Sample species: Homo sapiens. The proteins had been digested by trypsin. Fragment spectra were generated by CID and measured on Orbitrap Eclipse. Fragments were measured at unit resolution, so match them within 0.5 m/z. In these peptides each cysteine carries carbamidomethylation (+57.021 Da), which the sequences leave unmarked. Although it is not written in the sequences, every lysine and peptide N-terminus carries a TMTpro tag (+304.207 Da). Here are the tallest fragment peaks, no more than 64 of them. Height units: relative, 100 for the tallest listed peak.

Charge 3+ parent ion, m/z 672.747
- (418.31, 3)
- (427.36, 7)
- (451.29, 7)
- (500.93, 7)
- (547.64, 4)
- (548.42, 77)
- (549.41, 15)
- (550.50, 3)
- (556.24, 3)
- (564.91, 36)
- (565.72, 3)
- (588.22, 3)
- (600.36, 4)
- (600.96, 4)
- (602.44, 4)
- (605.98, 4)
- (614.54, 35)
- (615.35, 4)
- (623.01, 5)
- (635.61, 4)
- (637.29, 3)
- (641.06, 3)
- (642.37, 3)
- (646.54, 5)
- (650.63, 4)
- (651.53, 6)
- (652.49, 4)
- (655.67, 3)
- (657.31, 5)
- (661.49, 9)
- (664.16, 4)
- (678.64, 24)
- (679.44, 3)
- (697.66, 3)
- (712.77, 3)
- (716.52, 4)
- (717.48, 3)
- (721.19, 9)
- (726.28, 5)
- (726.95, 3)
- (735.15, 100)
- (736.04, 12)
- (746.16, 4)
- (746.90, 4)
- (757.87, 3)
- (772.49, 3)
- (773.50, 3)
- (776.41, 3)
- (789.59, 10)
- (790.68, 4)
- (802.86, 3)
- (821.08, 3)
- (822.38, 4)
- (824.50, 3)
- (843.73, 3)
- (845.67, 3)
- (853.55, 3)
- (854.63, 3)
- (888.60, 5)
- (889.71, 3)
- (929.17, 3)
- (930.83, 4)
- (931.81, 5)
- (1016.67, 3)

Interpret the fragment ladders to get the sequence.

The 3+ precursor ion, m/z 672.747, has neutral mass 2015.219 Da.

Starting from water plus a proton (19.018), the y series reads from the C-terminus:
y1 451.29: +432.27 = K(+304.21)
y2 548.42: +97.13 = P
y3 661.49: +113.07 = L/I
y4 789.59: +128.10 = Q
y5 888.60: +99.01 = V
y6 1016.67: +128.07 = Q
From the last y ion to the whole peptide (MH+): 999.56 = unidentified residues

The b ions, taken from the N-terminus, build up from a proton (1.007):
b1 418.31: +417.30 = L/I with the terminal +304.21
b3 602.44: +184.13 = a mass that would fit A + L/I, or P + S
b4 716.52: +114.08 = N
b5 853.55: +137.03 = H

Given the precursor mass, the b ion at 853.55 and the y ion at 1016.67 break bonds that are 147.01 apart: F

Result: L[184.13]NHFQVQLPK, incomplete where a mass is shown. Leu and Ile weigh the same, so both are written L.

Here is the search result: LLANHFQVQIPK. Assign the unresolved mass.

LA accounts for the 184.13 gap (calc. 184.121).
The peptide's calculated mass is 2015.218 Da.

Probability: 0.99
Peaks accounted for: 735.15 = b10^2, 548.42 = y2, 564.91 = b7^2, 614.54 = b8^2, 678.64 = b9^2, 549.41 = y2 iso1, 789.59 = y4, 661.49 = y3, 451.29 = y1, 888.60 = y5, 716.52 = b4, 602.44 = b3, 790.68 = y4 iso1, 853.55 = b5, 889.71 = y5 iso1, 418.31 = b1, 1016.67 = y6, 717.48 = b4 iso1